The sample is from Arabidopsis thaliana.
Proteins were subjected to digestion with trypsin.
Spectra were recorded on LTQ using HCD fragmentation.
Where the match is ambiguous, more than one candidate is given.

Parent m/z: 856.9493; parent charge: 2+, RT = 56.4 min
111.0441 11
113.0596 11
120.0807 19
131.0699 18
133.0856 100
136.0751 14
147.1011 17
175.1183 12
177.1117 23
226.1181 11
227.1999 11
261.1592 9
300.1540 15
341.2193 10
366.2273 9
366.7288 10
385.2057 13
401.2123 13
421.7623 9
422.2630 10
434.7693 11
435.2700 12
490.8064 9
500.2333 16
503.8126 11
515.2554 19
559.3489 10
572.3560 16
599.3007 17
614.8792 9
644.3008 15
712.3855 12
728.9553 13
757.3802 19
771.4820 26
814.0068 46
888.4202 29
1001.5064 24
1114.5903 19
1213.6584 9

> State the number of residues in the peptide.
15 residues in total.

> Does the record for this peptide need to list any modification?
No.

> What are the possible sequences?
1) DAIEAVLLMIENPER: confident, 99%

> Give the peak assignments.
175.1183,y1
300.1540,b3
385.2057,int AIEA
401.2123,y3
500.2333,b5
515.2554,y4
599.3007,b6
644.3008,y5
712.3855,b7
757.3802,y6
888.4202,y7
1001.5064,y8
1114.5903,y9
1213.6584,y10

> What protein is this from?
UDP-D-apiose/UDP-D-xylose synthase 1 (AXS1, Q9ZUY6), residues 267 to 281 (not unique: other genes encoding it, 3).

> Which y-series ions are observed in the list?
y1, y3, y4, y5, y6, y7, y8, y9 and y10.

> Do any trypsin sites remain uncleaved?
There are none.

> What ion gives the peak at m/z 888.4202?
The ion observed at m/z 888.4202 is y7. It represents the last 7 residues (MIENPER), charge 1+.